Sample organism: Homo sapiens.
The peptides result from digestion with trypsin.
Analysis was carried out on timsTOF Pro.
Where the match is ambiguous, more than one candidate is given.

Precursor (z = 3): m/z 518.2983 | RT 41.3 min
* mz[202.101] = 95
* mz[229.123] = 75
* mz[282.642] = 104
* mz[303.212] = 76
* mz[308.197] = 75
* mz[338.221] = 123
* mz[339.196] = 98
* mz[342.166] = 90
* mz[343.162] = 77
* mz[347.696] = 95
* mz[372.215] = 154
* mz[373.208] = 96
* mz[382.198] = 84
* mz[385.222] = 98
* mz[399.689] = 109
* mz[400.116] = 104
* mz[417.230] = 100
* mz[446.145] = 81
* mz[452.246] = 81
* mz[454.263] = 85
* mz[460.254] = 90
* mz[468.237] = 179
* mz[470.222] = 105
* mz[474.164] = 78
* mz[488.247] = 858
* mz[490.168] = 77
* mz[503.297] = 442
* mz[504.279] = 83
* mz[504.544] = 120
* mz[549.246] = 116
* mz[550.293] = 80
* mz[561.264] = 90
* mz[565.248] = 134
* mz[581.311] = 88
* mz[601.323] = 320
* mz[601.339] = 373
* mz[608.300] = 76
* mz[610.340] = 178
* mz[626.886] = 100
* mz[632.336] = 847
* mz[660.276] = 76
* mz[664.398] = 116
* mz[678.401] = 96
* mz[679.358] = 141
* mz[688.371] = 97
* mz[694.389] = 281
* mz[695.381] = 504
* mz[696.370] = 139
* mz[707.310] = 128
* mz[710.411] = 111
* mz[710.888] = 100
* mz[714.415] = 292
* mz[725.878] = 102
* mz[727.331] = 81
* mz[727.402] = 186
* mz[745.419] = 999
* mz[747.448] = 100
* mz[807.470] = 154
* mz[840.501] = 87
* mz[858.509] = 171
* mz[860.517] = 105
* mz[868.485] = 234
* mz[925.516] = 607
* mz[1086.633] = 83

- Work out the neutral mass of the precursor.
  Mass (neutral) 1551.873 Da, computed as (m/z − 1.00728) × 3.

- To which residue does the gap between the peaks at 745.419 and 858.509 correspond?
  The residue matching the gap of 113.090 is leucine or isoleucine (L/I), residue mass 113.084.

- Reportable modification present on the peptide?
  Yes, it is modified: cyclisation to pyroglutamate on the N-terminus.

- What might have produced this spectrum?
  1) [Gln->pyro-Glu]-QKVENLLLEAEKR: secure, 99%

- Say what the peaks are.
  745.42 → y6
632.34 → y5
695.38 → b6
503.30 → y4
727.40 → y6-H2O
468.24 → b4
858.51 → y7
282.64 → b5-H2O^2
373.21 → y6^2
840.50 → y7-H2O
343.16 → int. VEN
303.21 → y2

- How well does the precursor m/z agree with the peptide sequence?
  The theoretical value, m/z 518.2946, yields a relative error of +7.1 ppm.

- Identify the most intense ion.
  m/z 745.419 is y6: the last 6 residues (LEAEKR), charge 1+.

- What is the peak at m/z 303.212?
  The ion y2 accounts for m/z 303.212: the last 2 residues (KR), charge 1+.